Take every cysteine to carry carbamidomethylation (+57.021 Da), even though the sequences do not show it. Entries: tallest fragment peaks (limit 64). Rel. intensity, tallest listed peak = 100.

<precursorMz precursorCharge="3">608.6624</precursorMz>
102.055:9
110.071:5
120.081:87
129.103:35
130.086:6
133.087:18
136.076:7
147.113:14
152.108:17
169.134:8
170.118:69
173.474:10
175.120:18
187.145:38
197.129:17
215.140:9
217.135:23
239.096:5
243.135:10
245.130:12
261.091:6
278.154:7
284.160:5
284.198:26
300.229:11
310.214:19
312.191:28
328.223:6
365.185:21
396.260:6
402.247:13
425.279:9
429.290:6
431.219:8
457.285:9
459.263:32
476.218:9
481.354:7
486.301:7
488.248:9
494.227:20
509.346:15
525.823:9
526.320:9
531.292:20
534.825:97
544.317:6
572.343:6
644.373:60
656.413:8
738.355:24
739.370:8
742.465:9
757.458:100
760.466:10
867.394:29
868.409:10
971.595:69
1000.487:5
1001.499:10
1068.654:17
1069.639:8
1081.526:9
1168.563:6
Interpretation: KAPVLFSK[hydroxyisobutyryl]EMIESMK (90%)
Formula: C82H138N18O24S2
Precursor error: +4.4 ppm
Intensity explained: 27%
Backbone bonds with an ion: 10 of 14
Taxon: Mus musculus
Neutral mass: 1822.965 Da
Order not shown by the fragments: K1-V4, M10-I11
Peaks accounted for: 102.055 = imm E, 120.081 = imm F, 129.103 = y1-H2O, 130.086 = y1-NH3, 147.113 = y1, 278.154 = y2, 310.214 = internal PVL, 365.185 = y3, 396.260 = b4, 476.218 = y4-H2O, 494.227 = y4, 509.346 = b5, 544.317 = internal PVLFS, 656.413 = b6, 738.355 = y6, 867.394 = y7, 1081.526 = y8, 1168.563 = y9

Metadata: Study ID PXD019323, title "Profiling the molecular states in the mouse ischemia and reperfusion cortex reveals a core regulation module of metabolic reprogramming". Sample: Mus musculus. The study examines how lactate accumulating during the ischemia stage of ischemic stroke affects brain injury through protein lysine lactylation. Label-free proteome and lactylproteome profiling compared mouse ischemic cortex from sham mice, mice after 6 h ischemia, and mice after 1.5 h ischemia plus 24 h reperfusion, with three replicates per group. Protease for the digest: trypsin. Instrument used: Q Exactive Plus. Fragmentation used: HCD.